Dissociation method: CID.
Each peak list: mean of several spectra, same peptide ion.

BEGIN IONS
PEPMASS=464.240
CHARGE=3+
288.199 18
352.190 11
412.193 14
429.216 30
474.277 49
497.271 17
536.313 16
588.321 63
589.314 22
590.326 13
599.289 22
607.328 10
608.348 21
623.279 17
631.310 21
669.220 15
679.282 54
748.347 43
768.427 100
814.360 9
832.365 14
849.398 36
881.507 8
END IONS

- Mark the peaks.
  288.199,y2
352.190,int(HLT)
412.193,b3-NH3
429.216,b3
474.277,y3
588.321,y4
589.314,y4 M+1
590.326,y4 M+2
623.279,y9-NH3++
748.347,y5
832.365,y6-NH3
849.398,y6

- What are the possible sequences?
  KYHLTC(cam)NWLR, probability 0.99

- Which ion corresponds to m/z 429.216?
  The annotation at m/z 429.216 is b3, which stands for the first 3 residues (KYH), charge 1+.

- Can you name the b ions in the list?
  b3.

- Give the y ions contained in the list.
  y2, y3, y4, y5 and y6.